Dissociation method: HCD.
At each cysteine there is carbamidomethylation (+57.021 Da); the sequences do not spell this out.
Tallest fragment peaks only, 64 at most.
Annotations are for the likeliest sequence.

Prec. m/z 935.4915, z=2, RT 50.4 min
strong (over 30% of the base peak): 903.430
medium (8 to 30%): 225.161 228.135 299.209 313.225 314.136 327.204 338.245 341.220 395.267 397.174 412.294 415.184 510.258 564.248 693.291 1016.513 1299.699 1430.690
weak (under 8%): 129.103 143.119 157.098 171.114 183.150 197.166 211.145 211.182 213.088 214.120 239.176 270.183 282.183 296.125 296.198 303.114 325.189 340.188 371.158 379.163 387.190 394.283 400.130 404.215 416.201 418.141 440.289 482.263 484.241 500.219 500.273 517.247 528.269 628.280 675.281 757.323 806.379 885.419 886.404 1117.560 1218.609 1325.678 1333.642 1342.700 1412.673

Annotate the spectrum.
129.103 is a2 | 143.119 is int(GL-CO) | 157.098 is b2 | 171.114 is int(GL) | 183.150 is int(LP-CO) | 211.145 is int(LP) | 213.088 is int(PD) | 228.135 is int(GLG) | 270.183 is b3 | 296.125 is int(PDT-H2O) | 299.209 is a4 | 314.136 is int(PDT) | 327.204 is b4 | 340.188 is int(PIE) | 341.220 is int(GLGL) | 387.190 is y3-NH3 | 400.130 is int(ECQ-H2O) | 404.215 is y3 | 412.294 is a5 | 415.184 is int(PDTT) | 418.141 is int(ECQ) | 440.289 is b5 | 500.219 is int(PIEC) | 528.269 is int(PDTTI) | 564.248 is y4 | 628.280 is int(PIECQ) | 675.281 is y5-H2O | 693.291 is y5 | 757.323 is int(PIECQE) | 806.379 is y6 | 885.419 is y7-H2O | 886.404 is y7-NH3 | 903.430 is y7 | 1016.513 is y8 | 1117.560 is y9 | 1218.609 is y10 | 1333.642 is y11 | 1412.673 is y12-H2O | 1430.690 is y12

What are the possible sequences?
* VGLGLPDTTIPIECQEK [firm]